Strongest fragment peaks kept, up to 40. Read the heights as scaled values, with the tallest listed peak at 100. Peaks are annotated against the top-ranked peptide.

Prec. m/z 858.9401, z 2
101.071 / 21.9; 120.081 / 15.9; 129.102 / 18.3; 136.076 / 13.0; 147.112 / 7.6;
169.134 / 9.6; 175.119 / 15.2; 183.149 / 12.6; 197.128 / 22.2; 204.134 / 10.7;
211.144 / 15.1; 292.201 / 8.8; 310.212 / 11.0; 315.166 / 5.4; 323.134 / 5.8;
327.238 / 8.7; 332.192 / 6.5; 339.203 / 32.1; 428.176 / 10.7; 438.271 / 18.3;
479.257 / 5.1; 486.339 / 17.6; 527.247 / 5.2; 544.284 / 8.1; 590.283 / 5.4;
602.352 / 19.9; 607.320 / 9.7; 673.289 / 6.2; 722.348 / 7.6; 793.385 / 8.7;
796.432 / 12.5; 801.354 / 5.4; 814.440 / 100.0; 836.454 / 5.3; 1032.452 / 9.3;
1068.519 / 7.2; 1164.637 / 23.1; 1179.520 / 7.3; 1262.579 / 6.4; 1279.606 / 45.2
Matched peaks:
  101.071 Q immonium
  120.081 F immonium
  129.102 y1-H2O
  147.112 y1
  169.134 a2
  197.128 b2
  204.134 y2
  292.201 b3-H2O
  310.212 b3
  315.166 y3-NH3
  332.192 y3
  339.203 int PLQ
  438.271 b4
  479.257 y4
  607.320 y5
  673.289 int PNFQAD
  722.348 y6
  793.385 y7
  796.432 b7
  1068.519 y9
  1262.579 y11-NH3
  1279.606 y11
Peptide call: VPLQPNFQADQFQGK (high, 99%)
PTMs: none
Mass error: +1.5 ppm
Share of listed intensity explained: 51%
Bonds covered: 12 of 14
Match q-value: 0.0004
Precursor neutral mass: 1715.866 Da
Stretches of unproven order: V1-P2, P5-N6

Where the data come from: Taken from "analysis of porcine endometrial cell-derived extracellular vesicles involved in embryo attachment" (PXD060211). The sample was taken from Sus scrofa domesticus. Sample details: strain: primary endometrial cells; material: extracellular vesicles from cell culture medium; medium: DMEM without fetal bovine serum. Proteolysis: trypsin. The instrument used was Q Exactive.